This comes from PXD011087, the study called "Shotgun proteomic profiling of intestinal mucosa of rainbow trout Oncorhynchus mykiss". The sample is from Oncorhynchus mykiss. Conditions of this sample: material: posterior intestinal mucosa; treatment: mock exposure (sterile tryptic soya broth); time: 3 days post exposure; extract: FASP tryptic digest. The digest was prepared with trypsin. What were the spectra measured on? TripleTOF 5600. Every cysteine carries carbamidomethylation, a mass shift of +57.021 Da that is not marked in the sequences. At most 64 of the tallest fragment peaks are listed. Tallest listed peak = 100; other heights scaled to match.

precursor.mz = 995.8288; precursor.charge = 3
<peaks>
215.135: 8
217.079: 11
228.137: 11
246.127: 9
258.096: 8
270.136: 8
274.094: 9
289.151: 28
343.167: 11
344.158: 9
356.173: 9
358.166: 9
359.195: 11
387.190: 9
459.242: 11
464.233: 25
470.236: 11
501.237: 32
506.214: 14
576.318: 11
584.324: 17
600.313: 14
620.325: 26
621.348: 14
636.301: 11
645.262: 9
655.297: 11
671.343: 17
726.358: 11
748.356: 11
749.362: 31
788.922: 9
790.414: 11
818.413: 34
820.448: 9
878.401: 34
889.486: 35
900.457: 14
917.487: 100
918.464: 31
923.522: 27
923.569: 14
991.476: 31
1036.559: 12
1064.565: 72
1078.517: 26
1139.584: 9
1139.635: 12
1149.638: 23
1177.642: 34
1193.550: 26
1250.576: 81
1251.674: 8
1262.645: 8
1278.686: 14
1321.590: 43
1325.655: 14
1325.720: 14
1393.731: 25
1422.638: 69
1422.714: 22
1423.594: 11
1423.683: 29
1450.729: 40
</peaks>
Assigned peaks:
mz,ion
387.190,int. ITDG
459.242,b8++
464.233,y4
584.324,b5
620.325,y6
671.343,b6
749.362,y7
818.413,b7
878.401,y8
889.486,a8
900.457,b8-NH3
917.487,b8
991.476,y9
1036.559,a9
1064.565,b9
1078.517,y10
1149.638,a10
1177.642,b10
1193.550,y11
1250.576,y12
1278.686,b11
1321.590,y13
1393.731,b12
1422.638,y14
1450.729,b13
Best match: RNAELSFVFITDGITAGDSLEEGVSAMR
Assignment confidence: 0.99
Modifications: none
Chemical formula: C128H205N35O45S
Precursor mass error: +3.2 ppm
Matched intensity: 62%
Cleavages seen: 19 of 27
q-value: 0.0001
Residues the ladder does not order: R1-L5, G23-V24, S25-R28